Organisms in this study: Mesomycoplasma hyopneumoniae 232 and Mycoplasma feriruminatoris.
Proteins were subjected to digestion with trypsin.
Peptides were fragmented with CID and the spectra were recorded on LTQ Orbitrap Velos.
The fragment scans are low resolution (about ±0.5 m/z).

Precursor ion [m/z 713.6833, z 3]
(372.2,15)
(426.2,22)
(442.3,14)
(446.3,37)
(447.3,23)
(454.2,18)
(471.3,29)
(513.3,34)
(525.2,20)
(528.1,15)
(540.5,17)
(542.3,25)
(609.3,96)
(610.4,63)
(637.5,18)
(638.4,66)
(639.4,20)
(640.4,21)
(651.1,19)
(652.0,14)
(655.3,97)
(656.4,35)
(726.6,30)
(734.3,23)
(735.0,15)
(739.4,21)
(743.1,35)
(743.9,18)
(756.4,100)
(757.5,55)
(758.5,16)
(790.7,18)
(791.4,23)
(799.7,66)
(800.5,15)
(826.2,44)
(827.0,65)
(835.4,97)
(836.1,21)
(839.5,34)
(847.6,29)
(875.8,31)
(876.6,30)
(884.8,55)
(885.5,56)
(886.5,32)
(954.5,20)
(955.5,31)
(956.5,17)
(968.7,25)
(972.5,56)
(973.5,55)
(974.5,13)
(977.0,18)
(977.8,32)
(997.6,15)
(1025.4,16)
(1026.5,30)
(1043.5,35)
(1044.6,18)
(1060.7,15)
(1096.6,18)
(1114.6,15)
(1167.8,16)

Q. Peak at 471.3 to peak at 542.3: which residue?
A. The gap is 71.0, which matches alanine (A), residue mass 71.0.

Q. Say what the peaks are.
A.
y4 446.3
y5 +Y 609.3
y6 +F 756.4
y7 +E 885.5
y8 +S 972.5
y9 +A 1043.5
y10 +A 1114.6
y12²⁺ +DA 651.1
y14²⁺ +AI 743.1
y15²⁺ +I 799.7
y16²⁺ +A 835.4
y17²⁺ +V 884.8
y19²⁺ +NA 977.0
b4 372.2
b5 +V 471.3
b6 +A 542.3
b7 +I 655.3
b8 +A 726.6
b9 +I 839.5
b10 +D 954.5
b11²⁺ +A 513.3
b12 +A 1096.6
b13 +A 1167.8
b17²⁺ 847.6
y6-NH3 739.4
b5-NH3 454.2
b6-NH3 525.2
b7-NH3 638.4
b11 or y9-H2O 1025.4
b7-NH3+i 639.4
b7+i 656.4
y6+i 757.5
y7+i 886.5
y9+i 1044.6

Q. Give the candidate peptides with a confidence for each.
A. GENAVAIAIDAAASEFYNGQK 99%